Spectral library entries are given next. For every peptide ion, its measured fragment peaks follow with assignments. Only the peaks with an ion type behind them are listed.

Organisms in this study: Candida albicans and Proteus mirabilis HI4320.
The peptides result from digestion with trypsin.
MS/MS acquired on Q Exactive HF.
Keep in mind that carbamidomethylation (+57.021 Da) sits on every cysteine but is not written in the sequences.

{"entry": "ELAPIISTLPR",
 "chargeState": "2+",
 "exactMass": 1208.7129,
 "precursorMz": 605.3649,
 "ions": [[175.12, 0.09, "y1"], [215.14, 0.96, "a2"], [225.12, 0.14, "b2-H2O"], [243.13, 0.40, "b2"], [255.15, 0.26, "y2-NH3"], [272.17, 0.19, "y2"], [282.18, 0.23, "int(LAP)"], [324.23, 0.34, "int(PII)"], [385.26, 0.05, "y3"], [395.27, 0.22, "int(LAPI)"], [486.30, 0.11, "y4"], [573.34, 0.78, "y5"], [686.42, 1.00, "y6"], [799.50, 0.30, "y7"], [896.56, 0.77, "y8"], [967.59, 0.16, "y9"]]}
Conf.: 99%

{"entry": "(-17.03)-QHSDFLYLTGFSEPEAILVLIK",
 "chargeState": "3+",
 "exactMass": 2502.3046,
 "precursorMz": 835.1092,
 "ions": [[120.08, 1.00, "F immonium"], [129.10, 0.09, "y1-H2O"], [130.09, 0.06, "y1-NH3"], [136.08, 0.29, "Y immonium"], [147.11, 0.12, "y1"], [159.08, 0.10, "int(TG)"], [199.11, 0.12, "int(EP-CO)"], [201.09, 0.10, "int(EA)"], [213.16, 0.08, "int(LV)"], [221.11, 0.10, "a2"], [227.10, 0.19, "int(EP)"], [249.10, 0.15, "b2"], [260.20, 0.10, "y2"], [298.14, 0.43, "int(PEA)"], [298.21, 0.09, "int(AIL)"], [326.24, 0.14, "int(ILV)"], [336.13, 0.09, "b3"], [373.28, 0.13, "y3"], [397.28, 0.07, "int(AILV)"], [411.22, 0.32, "int(PEAI)"], [433.15, 0.08, "b4-H2O"], [451.16, 0.58, "b4"], [472.35, 0.11, "y4"], [524.31, 0.22, "int(PEAIL)"], [570.23, 0.50, "a5"], [585.44, 0.13, "y5"], [598.22, 0.94, "b5"], [623.37, 0.24, "int(PEAILV)"], [683.32, 0.21, "a6"], [698.51, 0.07, "y6"], [711.31, 0.79, "b6"], [769.56, 0.07, "y7"], [846.38, 0.15, "a7"], [874.37, 0.40, "b7"], [898.59, 0.08, "y8"], [987.46, 0.08, "b8"], [995.66, 0.32, "y9"], [1122.57, 0.14, "b20++"], [1124.70, 0.08, "y10"]]}
Conf.: 99%

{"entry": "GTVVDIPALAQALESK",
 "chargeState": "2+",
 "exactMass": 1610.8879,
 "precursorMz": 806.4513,
 "ions": [[129.10, 0.20, "y1-H2O"], [130.09, 0.11, "y1-NH3"], [141.07, 0.13, "b2-H2O"], [147.11, 0.17, "y1"], [159.08, 0.17, "b2"], [234.14, 0.16, "y2"], [240.13, 0.96, "b3-H2O"], [258.14, 0.25, "b3"], [271.14, 0.17, "int(AQA)"], [282.18, 0.34, "int(IPA)"], [314.17, 0.31, "int(VVD)"], [345.18, 0.14, "y3-H2O"], [353.22, 0.31, "int(PALA)"], [357.21, 0.11, "b4"], [384.22, 0.16, "int(ALAQ)"], [397.21, 0.15, "int(DIPA)"], [472.24, 0.16, "b5"], [476.27, 0.13, "y4"], [481.28, 0.19, "int(PALAQ)"], [547.31, 0.25, "y5"], [552.32, 0.32, "int(PALAQA)"], [675.36, 0.17, "y6"], [746.40, 0.23, "y7"], [859.48, 0.13, "y8"], [1027.58, 1.00, "y10"], [1255.68, 0.11, "y12"]]}
Conf.: 99%

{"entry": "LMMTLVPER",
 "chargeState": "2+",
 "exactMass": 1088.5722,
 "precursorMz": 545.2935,
 "ions": [[158.09, 0.03, "y1-NH3"], [169.13, 1.00, "int(VP-CO)"], [175.12, 0.32, "y1"], [187.14, 0.05, "int(TL-CO)"], [197.13, 0.05, "int(VP)"], [199.11, 0.03, "int(PE-CO)"], [205.10, 0.05, "int(MT-CO)"], [215.08, 0.10, "int(MT-H2O)"], [215.14, 0.07, "int(TL)"], [217.14, 0.55, "a2"], [227.10, 0.08, "int(PE)"], [233.10, 0.06, "int(MT)"], [235.09, 0.03, "int(MM-CO)"], [245.13, 0.19, "b2"], [263.09, 0.03, "int(MM)"], [287.13, 0.03, "y2-NH3"], [314.21, 0.02, "int(TLV)"], [328.17, 0.14, "int(MTL-H2O)"], [346.13, 0.04, "int(MMT-H2O)"], [346.18, 0.05, "int(MTL)"], [364.14, 0.05, "int(MMT)"], [384.19, 0.30, "y3-NH3"], [401.21, 0.38, "y3"], [459.21, 0.03, "b4-H2O"], [483.26, 0.02, "y4-NH3"], [500.28, 0.21, "y4"], [613.37, 0.22, "y5"], [714.41, 0.35, "y6"], [827.44, 0.06, "y7-H2O"], [845.46, 0.41, "y7"], [976.49, 0.06, "y8"]]}
Conf.: 99%

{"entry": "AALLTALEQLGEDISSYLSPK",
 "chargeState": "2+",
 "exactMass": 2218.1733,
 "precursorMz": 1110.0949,
 "ions": [[129.10, 0.29, "y1-H2O"], [130.09, 0.16, "y1-NH3"], [136.08, 0.23, "Y immonium"], [143.08, 0.26, "b2"], [147.11, 0.29, "y1"], [173.09, 0.14, "int(TA)"], [185.09, 0.14, "int(SP)"], [185.13, 0.25, "int(AL)"], [197.13, 0.19, "int(LT-H2O)"], [201.12, 0.15, "int(IS)"], [215.14, 0.21, "int(LT)"], [226.15, 0.16, "y2-H2O"], [243.13, 0.12, "int(LE)"], [244.17, 0.84, "y2"], [256.17, 1.00, "b3"], [268.17, 0.25, "int(LTA-H2O)"], [286.18, 0.15, "int(LTA)"], [331.20, 0.81, "y3"], [341.26, 0.15, "a4"], [369.25, 0.17, "b4"], [371.19, 0.12, "int(LEQ)"], [399.26, 0.15, "int(ALLT)"], [444.28, 0.19, "y4"], [452.29, 0.25, "b5-H2O"], [470.30, 0.33, "b5"], [523.33, 0.49, "b6-H2O"], [541.33, 0.54, "b6"], [607.34, 0.26, "y5"], [636.40, 0.15, "b7-H2O"], [654.42, 0.12, "b7"], [694.38, 0.25, "y6"], [781.40, 0.36, "y7"], [894.49, 0.23, "y8"], [1009.51, 0.22, "y9"], [1195.59, 0.50, "y11"], [1308.67, 0.21, "y12"], [1419.70, 0.17, "y13-NH3"], [1436.73, 0.13, "y13"], [1678.85, 0.11, "y15"]]}
Conf.: 99%